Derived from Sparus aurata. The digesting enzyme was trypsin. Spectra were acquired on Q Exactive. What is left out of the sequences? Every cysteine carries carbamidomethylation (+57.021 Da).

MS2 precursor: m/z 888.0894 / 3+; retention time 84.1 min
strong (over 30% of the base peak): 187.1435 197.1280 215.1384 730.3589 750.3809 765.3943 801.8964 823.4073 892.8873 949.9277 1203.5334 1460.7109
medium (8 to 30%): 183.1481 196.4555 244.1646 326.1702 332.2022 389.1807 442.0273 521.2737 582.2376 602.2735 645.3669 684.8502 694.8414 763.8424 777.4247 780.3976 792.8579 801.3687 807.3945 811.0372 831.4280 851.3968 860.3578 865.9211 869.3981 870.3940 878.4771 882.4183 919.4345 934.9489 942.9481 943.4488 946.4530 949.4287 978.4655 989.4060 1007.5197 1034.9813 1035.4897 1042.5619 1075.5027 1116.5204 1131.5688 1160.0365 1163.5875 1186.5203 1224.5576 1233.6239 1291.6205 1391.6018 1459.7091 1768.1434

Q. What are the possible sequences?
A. LTESYNSHRDPPEEEIPFCTLK
Confidence: 99%

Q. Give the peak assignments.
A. 765.39 -> y6, 730.36 -> y12^2, 215.14 -> b2, 1203.53 -> b10, 197.13 -> b2-H2O, 892.89 -> b15^2, 187.14 -> a2, 949.93 -> b16^2 M+1, 1460.71 -> y12 M+1, 1459.71 -> y12, 602.27 -> b10^2, 949.43 -> b16^2, 1035.49 -> y17^2 M+1, 1160.04 -> y19^2, 1224.56 -> y20^2, 878.48 -> y7, 521.27 -> y4, 865.92 -> y14^2, 326.17 -> b3-H2O, 1034.98 -> y17^2, 1116.52 -> y18^2, 582.24 -> int(PPEEE), 1007.52 -> y8, 763.84 -> b13^2
Apparently also in the isolation window: EIGNLLHPSVPISNDEDADNKVER, charge 3, m/z 887.78; its peaks: 645.37 -> y5, 777.42 -> b7, 831.43 -> y7, 946.45 -> y8, 1075.50 -> y9, 1391.60 -> y12